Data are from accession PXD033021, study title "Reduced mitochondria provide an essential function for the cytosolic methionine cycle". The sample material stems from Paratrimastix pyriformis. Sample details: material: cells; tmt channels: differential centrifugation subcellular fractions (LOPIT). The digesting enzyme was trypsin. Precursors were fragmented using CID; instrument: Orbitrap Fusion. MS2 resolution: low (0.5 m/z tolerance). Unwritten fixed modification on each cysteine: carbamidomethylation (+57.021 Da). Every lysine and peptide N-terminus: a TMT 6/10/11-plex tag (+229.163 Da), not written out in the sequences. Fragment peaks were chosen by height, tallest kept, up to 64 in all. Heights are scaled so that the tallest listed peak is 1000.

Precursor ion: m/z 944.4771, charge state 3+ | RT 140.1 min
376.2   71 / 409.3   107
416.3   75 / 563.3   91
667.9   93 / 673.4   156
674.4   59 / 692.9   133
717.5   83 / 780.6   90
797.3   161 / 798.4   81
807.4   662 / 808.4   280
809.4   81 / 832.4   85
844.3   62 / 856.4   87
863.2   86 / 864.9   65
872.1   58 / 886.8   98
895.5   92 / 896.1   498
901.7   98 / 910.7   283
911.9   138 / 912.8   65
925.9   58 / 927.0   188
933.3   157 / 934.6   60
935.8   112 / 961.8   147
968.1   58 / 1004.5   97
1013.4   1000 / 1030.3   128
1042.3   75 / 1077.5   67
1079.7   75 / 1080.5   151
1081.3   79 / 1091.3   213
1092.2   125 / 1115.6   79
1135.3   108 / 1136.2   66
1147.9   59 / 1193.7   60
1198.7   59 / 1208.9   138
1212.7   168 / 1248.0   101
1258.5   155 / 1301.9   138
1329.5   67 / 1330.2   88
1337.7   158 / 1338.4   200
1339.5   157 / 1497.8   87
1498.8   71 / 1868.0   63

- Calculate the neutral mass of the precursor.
  2830.409 Da, where the mass equals 3 times (m/z − 1.00728).

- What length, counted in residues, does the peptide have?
  Residue count: 23.

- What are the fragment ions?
  y3 at 409.3 | y7 at 807.4 | y13 at 1497.8 | y17²⁺ at 961.8 | y20²⁺ at 1135.3 | y21²⁺ at 1208.9 | y22²⁺ at 1258.5 | b2 at 416.3 | b3 at 563.3 | b5 at 797.3 | b6 at 910.7 | b10²⁺ at 667.9 | b16²⁺ at 1013.4 | b18²⁺ at 1091.3 | b19²⁺ at 1147.9 | b21²⁺ at 1248.0 | b22²⁺ at 1329.5 | b5+i at 798.4 | y7+i at 808.4 | y13+i at 1498.8

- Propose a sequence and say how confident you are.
  SVFSFLPGNRPCNGFDGVLEAYR
Estimated confidence: almost certain

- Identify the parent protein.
  E3 ubiquitin-protein ligase RGLG5 (PAPYR_5391, A0ABQ8UHZ7), residues 111 to 133.

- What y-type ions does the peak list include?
  y3, y7, y13, y17, y20, y21 and y22.